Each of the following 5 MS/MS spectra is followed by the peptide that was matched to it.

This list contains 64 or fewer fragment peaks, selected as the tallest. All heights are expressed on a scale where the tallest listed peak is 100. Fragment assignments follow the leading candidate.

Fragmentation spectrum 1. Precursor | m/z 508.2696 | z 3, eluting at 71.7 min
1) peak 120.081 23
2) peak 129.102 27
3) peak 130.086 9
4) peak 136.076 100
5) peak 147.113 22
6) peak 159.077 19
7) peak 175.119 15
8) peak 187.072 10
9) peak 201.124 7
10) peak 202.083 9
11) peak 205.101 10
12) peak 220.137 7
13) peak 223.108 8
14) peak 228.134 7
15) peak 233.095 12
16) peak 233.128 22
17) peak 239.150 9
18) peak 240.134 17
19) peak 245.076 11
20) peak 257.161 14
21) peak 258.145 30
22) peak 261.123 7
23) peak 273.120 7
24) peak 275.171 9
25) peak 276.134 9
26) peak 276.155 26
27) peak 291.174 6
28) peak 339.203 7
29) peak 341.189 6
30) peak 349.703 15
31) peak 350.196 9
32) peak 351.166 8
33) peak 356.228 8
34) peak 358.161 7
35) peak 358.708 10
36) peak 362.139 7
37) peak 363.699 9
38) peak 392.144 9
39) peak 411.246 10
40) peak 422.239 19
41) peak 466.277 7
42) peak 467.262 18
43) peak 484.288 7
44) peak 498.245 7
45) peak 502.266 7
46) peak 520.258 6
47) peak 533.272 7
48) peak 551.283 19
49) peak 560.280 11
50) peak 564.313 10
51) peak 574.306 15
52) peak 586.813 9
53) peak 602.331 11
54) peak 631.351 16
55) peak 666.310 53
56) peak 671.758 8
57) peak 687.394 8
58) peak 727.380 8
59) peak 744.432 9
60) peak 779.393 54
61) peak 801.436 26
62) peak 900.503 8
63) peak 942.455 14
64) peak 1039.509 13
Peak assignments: 136.076: immonium Y, 779.393: y6, 666.310: y5, 258.145: y2-NH3, 129.102: y1-H2O, 120.081: b2-H2O++, 147.113: y1, 233.128: internal PY-CO, 422.239: y3, 551.283: y4, 467.262: b4-NH3, 240.134: b2-NH3, 257.161: b2, 942.455: y7, 1039.509: y8, 245.076: internal DE, 564.313: b5-NH3, 392.144: internal DEF, 275.171: y2, 239.150: b2-H2O, 363.699: b6-H2O++, 130.086: y1-NH3, 276.134: internal FQ, 356.228: b3, 727.380: b6-NH3, 339.203: b3-NH3, 484.288: b4, 228.134: internal VQ, 533.272: y4-H2O, 502.266: precursor-H2O+++, 261.123: internal PY, 358.161: internal LDE, 466.277: b4-H2O, 520.258: y8++, 291.174: b5++
Top candidate: QKVQPYLDEFQK
Reliability: high, 99%
Cleavages seen: 10 of 11 | Species: Bos taurus | Observed mass: 1521.787 Da

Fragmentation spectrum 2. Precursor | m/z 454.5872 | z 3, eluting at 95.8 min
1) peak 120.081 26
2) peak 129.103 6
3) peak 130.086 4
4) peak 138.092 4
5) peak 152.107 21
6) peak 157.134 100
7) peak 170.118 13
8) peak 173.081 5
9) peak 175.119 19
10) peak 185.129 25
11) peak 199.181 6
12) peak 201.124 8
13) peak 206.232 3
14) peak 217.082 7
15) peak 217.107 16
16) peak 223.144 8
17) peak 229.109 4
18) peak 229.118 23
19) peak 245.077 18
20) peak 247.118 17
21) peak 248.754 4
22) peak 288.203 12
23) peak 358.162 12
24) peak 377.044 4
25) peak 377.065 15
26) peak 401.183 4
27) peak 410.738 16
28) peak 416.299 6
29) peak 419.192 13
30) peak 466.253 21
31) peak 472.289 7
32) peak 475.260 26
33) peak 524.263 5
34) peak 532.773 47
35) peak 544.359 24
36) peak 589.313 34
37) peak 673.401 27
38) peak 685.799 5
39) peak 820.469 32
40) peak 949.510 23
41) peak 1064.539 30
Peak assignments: 157.134: a2, 532.773: y8++, 589.313: y9++, 820.469: y6, 1064.539: y8, 673.401: y5, 475.260: y7++, 120.081: immonium F, 185.129: b2, 544.359: y4, 949.510: y7, 229.118: internal ID, 466.253: y7-H2O++, 175.119: y1, 245.077: internal DE, 410.738: y6++, 358.162: internal IDE, 288.203: y2, 201.124: internal ID-CO, 217.082: internal DE-CO, 416.299: y3
Top candidate: AIIDEFEQKLR
Reliability: high, 99%
Cleavages seen: 9 of 10 | Species: Homo sapiens | Observed mass: 1360.740 Da

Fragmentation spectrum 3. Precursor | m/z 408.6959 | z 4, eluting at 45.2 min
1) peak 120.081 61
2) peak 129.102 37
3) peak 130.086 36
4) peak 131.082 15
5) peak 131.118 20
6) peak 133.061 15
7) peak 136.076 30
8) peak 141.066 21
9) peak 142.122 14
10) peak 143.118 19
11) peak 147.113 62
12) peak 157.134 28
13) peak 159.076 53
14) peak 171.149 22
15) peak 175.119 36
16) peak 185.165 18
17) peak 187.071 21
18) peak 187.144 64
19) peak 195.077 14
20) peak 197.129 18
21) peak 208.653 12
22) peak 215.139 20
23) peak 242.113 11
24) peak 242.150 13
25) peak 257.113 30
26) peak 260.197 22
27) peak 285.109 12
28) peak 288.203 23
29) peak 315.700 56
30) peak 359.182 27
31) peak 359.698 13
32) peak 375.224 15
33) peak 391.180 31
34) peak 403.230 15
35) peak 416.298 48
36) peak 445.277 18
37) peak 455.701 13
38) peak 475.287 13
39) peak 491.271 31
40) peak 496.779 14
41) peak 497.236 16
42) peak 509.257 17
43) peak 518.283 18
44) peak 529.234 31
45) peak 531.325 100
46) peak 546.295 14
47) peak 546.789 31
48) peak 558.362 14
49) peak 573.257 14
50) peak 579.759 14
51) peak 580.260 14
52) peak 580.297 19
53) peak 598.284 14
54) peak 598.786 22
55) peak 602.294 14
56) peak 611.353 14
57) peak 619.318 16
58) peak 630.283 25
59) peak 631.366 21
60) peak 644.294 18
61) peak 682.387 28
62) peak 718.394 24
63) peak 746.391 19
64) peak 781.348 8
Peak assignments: 120.081: immonium F, 159.076: b2, 175.119: y1, 391.180: y6++, 529.234: y8++, 359.182: y6-CH4SO++, 630.283: y10++, 598.786: b11++, 141.066: b2-H2O, 580.297: y5-CH4SO, 644.294: y5, 509.257: y4-CH4SO, 497.236: y8-CH4SO++, 131.082: a2, 598.284: y10-CH4SO++, 580.260: y9++ isotope, 579.759: y9++, 573.257: y4, 455.701: y7++, 242.113: b3-H2O, 781.348: y6
Top candidate: TGTITTFEHAHNM[Oxidation]R
Reliability: high, 99%
Cleavages seen: 10 of 13 | Species: Homo sapiens | Observed mass: 1630.754 Da

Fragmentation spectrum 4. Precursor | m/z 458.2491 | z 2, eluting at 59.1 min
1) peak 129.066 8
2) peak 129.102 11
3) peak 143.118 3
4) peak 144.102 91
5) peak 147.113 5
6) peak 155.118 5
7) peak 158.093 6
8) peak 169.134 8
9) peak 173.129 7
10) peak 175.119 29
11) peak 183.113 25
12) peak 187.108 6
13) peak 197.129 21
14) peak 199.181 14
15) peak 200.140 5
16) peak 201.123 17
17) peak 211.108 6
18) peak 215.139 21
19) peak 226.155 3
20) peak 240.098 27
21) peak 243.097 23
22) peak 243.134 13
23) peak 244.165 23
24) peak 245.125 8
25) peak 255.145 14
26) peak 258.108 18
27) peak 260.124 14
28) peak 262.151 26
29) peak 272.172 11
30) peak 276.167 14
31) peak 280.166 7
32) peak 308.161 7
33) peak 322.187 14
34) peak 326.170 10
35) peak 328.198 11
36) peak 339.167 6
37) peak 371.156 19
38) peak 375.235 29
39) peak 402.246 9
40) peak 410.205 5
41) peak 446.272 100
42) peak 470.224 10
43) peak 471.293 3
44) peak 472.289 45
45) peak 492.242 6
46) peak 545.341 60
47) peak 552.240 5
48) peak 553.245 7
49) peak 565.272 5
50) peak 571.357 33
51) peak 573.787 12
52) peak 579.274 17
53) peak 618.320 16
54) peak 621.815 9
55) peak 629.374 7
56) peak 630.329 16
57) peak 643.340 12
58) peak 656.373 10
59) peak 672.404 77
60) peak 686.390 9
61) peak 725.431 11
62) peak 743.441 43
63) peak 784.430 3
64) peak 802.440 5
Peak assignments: 446.272: y4, 545.341: y5, 175.119: y1, 375.235: y3, 262.151: y2, 243.097: b2, 371.156: b3, 328.198: y6-H2O++, 656.373: y6-NH3, 470.224: b4, 245.125: y2-NH3, 158.093: y1-NH3, 802.440: y7, 784.430: y7-H2O
Top candidate: [Acetyl]-AEQVALSR
Reliability: high, 99%
Cleavages seen: 7 of 7 | Species: Homo sapiens | Observed mass: 914.484 Da

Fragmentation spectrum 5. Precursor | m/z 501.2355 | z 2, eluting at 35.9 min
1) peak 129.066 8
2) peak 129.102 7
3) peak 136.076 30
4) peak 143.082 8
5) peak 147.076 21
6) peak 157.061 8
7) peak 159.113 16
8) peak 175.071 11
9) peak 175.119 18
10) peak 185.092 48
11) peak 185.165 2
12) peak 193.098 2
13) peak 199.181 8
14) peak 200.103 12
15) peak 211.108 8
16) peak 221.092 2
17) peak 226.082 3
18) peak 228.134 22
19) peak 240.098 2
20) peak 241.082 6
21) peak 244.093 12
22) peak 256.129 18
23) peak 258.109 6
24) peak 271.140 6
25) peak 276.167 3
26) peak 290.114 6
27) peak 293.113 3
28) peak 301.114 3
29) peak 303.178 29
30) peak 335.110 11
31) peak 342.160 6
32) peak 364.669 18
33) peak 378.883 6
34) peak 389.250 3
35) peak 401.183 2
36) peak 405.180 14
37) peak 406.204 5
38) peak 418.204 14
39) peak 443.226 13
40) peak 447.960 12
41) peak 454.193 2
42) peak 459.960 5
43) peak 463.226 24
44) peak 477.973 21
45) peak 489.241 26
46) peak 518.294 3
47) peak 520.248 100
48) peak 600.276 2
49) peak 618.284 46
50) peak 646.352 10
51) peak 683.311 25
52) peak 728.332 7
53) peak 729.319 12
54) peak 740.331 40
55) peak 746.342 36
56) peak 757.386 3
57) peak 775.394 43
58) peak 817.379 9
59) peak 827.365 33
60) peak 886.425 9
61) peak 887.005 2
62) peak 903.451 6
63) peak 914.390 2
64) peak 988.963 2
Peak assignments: 185.092: b2, 618.284: y6, 746.342: y7, 303.178: y3, 489.241: y5, 228.134: a3, 175.119: y1, 256.129: b3, 364.669: y7-H2O++, 418.204: y4, 729.319: y7-NH3, 244.093: internal ADG, 817.379: y8, 728.332: y7-H2O, 271.140: internal AAQ, 600.276: y6-H2O
Top candidate: [Acetyl]-AAAQEADGAR
Reliability: high, 99%
Cleavages seen: 7 of 9 | Species: Homo sapiens | Observed mass: 1000.456 Da

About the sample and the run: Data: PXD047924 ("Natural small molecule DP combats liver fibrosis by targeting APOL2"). Organism: Homo sapiens. The sample: strain: LX-2; material: hepatic stellate cell lysate (in vitro labeling); comparison: 20 µM DP-PT probe versus 20 µM DP-PT probe plus 100 µM DP. Protein cleavage by trypsin. Note that the data were acquired on Q Exactive with HCD fragmentation.